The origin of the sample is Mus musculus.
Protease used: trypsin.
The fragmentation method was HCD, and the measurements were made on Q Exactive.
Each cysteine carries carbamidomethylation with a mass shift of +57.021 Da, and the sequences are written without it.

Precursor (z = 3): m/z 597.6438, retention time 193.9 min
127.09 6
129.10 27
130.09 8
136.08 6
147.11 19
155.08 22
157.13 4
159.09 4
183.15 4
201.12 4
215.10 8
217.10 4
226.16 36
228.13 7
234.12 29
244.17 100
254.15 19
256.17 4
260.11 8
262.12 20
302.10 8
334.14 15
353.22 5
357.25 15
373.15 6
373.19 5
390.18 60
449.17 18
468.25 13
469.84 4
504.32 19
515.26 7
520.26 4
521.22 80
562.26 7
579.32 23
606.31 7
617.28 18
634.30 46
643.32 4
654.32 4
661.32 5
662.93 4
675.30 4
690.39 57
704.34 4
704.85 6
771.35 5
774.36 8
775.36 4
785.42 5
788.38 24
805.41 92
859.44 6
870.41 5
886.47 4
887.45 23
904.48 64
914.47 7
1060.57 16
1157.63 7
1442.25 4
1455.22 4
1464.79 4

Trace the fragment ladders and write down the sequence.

Precursor m/z = 597.6438, charge = 3+, neutral mass = 1789.910 Da.

Take water plus a proton (19.018) as the start and read the y series from the C-terminus:
y1 147.11: +128.09 = K
y2 244.17: +97.06 = P
y3 357.25: +113.08 = L/I
y4 504.32: +147.07 = F
y? 690.39: +186.07 = a gap that fits W, or A + D, or E + G (order open)
y? 805.41: +115.02 = D
y? 904.48: +99.07 = V
y? 1060.57: +156.09 = a gap that fits R, or G + V (order open)
y? 1157.63: +97.06 = P
Going from the last y ion to the whole peptide (MH+): 633.29 = a gap, left open

From the N-terminus, the b series, with one proton (1.007) as its origin:
b2 262.12: +261.11 = a gap that fits F + N (order open)
b3 390.18: +128.06 = Q
b4 521.22: +131.04 = M
b5 634.30: +113.08 = L/I
b7 788.38: +154.08 = a gap that fits G + P (order open)
b8 887.45: +99.07 = V

Between the cleavages of b 788.38 and y 1060.57, by the precursor mass: 57.03 = G

Result: <261.11>QMLPGVVD<186.07>FLPK, incomplete where a mass is shown. L stands for leucine or isoleucine, which have the same mass.

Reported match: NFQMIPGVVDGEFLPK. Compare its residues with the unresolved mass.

NF weighs 261.111, for the gap of 261.11.
GE weighs 186.064, for the gap of 186.07.
Total: 1789.907 Da calculated, 1789.910 Da from the precursor.

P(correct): 0.99
Ion assignments:
  127.09 int(PG-CO)
  129.10 y1-H2O
  130.09 y1-NH3
  147.11 y1
  155.08 int(PG)
  215.10 int(VD)
  226.16 y2-H2O
  234.12 a2
  244.17 y2
  254.15 int(PGV)
  256.17 int(GVV)
  260.11 int(QM)
  262.12 b2
  302.10 int(DGE)
  334.14 int(GEF)
  353.22 int(PGVV)
  357.25 y3
  373.15 b3-NH3
  373.19 int(QMI)
  390.18 b3
  449.17 int(DGEF)
  468.25 int(PGVVD)
  504.32 y4
  520.26 int(FQMI)
  521.22 b4
  579.32 y11²⁺
  606.31 a5
  617.28 b5-NH3
  634.30 b5
  690.39 y6
  771.35 b7-NH3
  788.38 b7
  805.41 y7
  870.41 b8-NH3
  886.47 y8-H2O
  887.45 b8
  904.48 y8
  1060.57 y10
  1157.63 y11